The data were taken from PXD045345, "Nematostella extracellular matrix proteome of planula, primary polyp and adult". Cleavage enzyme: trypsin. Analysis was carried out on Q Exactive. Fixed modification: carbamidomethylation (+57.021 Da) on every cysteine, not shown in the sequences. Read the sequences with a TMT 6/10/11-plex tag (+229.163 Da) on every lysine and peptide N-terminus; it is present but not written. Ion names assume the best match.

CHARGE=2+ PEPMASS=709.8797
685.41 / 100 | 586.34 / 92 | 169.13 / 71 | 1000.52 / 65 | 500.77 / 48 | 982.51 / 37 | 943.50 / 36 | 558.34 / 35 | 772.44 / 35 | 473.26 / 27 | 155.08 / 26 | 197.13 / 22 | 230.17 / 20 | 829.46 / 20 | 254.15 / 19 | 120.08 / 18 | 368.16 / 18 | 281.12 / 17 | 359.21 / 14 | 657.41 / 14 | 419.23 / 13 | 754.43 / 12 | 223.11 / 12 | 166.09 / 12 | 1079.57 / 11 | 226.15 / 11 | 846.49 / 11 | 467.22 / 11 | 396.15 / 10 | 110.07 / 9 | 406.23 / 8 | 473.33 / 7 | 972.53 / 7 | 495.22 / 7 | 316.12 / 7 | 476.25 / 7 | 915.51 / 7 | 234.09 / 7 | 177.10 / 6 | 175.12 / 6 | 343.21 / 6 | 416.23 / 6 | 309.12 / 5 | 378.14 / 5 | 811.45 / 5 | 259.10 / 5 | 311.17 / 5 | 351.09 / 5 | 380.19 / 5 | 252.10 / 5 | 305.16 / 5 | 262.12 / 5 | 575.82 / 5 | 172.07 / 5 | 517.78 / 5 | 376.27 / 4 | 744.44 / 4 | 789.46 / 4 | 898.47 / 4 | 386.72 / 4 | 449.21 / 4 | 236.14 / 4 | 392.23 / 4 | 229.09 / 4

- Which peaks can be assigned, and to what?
  y1 (166.09) | y2 (223.11) | y4 (419.23) | y5 (476.25) | b1 (359.21) | b2 (416.23) | b3 (473.26) | b4 (586.34) | b5 (685.41) | b6 (772.44) | b7 (829.46) | b8 (943.50) | b9 (1000.52) | b6-18 (754.43) | b7-18 (811.45) | b9-18 (982.51) | b10-18 (1079.57) | a4 (558.34) | a5 (657.41) | a6 (744.44) | a8 (915.51) | a9 (972.53) | int. GP (155.08) | int. PV-28 (169.13) | int. GN (172.07) | int. PV (197.13) | int. GNG (229.09) | int. GPV (254.15) | int. SGN (259.10) | int. GPVG (311.17) | int. SGNG (316.12) | F immonium (120.08) | tag ion (230.17)

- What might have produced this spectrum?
  EGGIVSGNGPVGF
Est. probability: 0.99
Also possible: none

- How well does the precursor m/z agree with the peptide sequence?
  Since the calculated m/z is 709.8775, the error works out to +3.1 ppm.

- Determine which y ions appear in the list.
  y1, y2, y4 and y5.

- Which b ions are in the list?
  b1, b2, b3, b4, b5, b6, b7, b8 and b9.